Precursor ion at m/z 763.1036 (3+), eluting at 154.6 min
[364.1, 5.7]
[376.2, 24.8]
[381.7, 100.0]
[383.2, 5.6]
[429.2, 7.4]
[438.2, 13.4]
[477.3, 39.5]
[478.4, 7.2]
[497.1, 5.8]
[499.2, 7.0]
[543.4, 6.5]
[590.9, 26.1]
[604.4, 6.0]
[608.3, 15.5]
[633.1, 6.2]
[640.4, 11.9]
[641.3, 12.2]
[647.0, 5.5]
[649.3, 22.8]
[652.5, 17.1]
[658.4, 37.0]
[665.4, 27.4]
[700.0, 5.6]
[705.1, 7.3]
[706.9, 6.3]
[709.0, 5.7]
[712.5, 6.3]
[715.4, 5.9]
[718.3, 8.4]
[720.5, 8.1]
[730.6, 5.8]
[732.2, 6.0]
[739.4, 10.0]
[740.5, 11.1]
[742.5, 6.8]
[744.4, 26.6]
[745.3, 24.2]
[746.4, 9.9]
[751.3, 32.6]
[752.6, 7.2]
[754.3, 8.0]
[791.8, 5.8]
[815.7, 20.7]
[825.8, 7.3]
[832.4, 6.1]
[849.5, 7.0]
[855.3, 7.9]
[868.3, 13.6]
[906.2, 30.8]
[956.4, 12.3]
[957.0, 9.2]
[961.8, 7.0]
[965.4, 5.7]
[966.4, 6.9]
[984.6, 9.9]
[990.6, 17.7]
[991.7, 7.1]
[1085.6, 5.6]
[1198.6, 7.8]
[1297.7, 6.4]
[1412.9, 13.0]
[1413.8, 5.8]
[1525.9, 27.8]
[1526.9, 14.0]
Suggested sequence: IFSPNVVNLTLVDLPGMTK(tmt)
Reliability: 99%
Modified residues: a TMT 6/10/11-plex tag on K19
Elemental formula: C102[13C]4H176N23[15N]O29S
Stretches of unproven order: I1-V6, V7-N8
Explained peaks:
[364.1, 5.7] unknown
[376.2, 24.8] y1
[381.7, 100.0] y5^2
[383.2, 5.6] unknown
[429.2, 7.4] unknown
[438.2, 13.4] y6^2
[477.3, 39.5] y2
[478.4, 7.2] y2+i
[497.1, 5.8] unknown
[499.2, 7.0] unknown
[543.4, 6.5] b10^2
[590.9, 26.1] b11-H2O^2
[604.4, 6.0] unknown
[608.3, 15.5] y3
[633.1, 6.2] unknown
[640.4, 11.9] b12-H2O^2 or b6-H2O
[641.3, 12.2] b6-NH3
[647.0, 5.5] unknown
[649.3, 22.8] b12^2
[652.5, 17.1] y10^2
[658.4, 37.0] b6
[665.4, 27.4] y4
[700.0, 5.6] y11-H2O^2
[705.1, 7.3] unknown
[706.9, 6.3] b13^2
[709.0, 5.7] y11^2
[712.5, 6.3] unknown
[715.4, 5.9] unknown
[718.3, 8.4] unknown
[720.5, 8.1] unknown
[730.6, 5.8] unknown
[732.2, 6.0] unknown
[739.4, 10.0] b7-H2O
[740.5, 11.1] unknown
[742.5, 6.8] unknown
[744.4, 26.6] y5-H2O
[745.3, 24.2] unknown
[746.4, 9.9] unknown
[751.3, 32.6] unknown
[752.6, 7.2] unknown
[754.3, 8.0] unknown
[791.8, 5.8] unknown
[815.7, 20.7] y13^2
[825.8, 7.3] unknown
[832.4, 6.1] unknown
[849.5, 7.0] unknown
[855.3, 7.9] unknown
[868.3, 13.6] unknown
[906.2, 30.8] b17^2
[956.4, 12.3] b18^2
[957.0, 9.2] unknown
[961.8, 7.0] unknown
[965.4, 5.7] unknown
[966.4, 6.9] unknown
[984.6, 9.9] b9
[990.6, 17.7] y7
[991.7, 7.1] y7+i
[1085.6, 5.6] b10
[1198.6, 7.8] b11
[1297.7, 6.4] b12
[1412.9, 13.0] unknown
[1413.8, 5.8] unknown
[1525.9, 27.8] b14
[1526.9, 14.0] b14+i

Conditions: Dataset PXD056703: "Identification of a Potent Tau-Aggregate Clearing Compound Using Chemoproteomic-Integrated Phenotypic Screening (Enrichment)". Sample source (organism): Homo sapiens. enzyme=trypsin. Spectra were acquired by CID fragmentation; the instrument was Orbitrap Fusion Lumos. Fragment tolerance: 0.5 m/z.